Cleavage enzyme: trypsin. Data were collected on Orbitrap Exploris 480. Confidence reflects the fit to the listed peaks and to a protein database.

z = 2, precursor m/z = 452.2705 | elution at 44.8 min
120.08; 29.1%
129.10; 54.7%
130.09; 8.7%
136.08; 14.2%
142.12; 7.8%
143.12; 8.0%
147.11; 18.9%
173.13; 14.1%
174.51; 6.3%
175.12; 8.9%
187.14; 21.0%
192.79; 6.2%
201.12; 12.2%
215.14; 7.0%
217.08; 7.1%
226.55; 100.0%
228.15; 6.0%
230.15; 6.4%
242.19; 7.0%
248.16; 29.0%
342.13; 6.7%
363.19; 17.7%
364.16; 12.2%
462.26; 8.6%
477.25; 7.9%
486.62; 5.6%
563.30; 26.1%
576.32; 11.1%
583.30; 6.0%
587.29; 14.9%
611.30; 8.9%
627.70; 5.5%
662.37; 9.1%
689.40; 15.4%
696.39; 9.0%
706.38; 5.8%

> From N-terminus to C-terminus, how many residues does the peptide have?
8 residues long.

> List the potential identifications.
LTIVIC[+57.0215]GK
ID confidence: almost certain

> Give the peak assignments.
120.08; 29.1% unknown
129.10; 54.7% y1-H2O
130.09; 8.7% y1-NH3
136.08; 14.2% unknown
142.12; 7.8% unknown
143.12; 8.0% unknown
147.11; 18.9% y1
173.13; 14.1% unknown
174.51; 6.3% unknown
175.12; 8.9% unknown
187.14; 21.0% a2
192.79; 6.2% unknown
201.12; 12.2% unknown
215.14; 7.0% b2
217.08; 7.1% unknown
226.55; 100.0% unknown
228.15; 6.0% unknown
230.15; 6.4% unknown
242.19; 7.0% unknown
248.16; 29.0% unknown
342.13; 6.7% unknown
363.19; 17.7% unknown
364.16; 12.2% y3
462.26; 8.6% unknown
477.25; 7.9% y4
486.62; 5.6% unknown
563.30; 26.1% unknown
576.32; 11.1% y5
583.30; 6.0% unknown
587.29; 14.9% unknown
611.30; 8.9% unknown
627.70; 5.5% unknown
662.37; 9.1% unknown
689.40; 15.4% y6
696.39; 9.0% unknown
706.38; 5.8% unknown
Further peaks fit a co-eluting peptide: LKLPDEVTVDTK, 3+, precursor 453.26. Ions: b2 (242.19), y2 (248.16), y3 (363.19), y4 (462.26), y6 (662.37), b6 (696.39)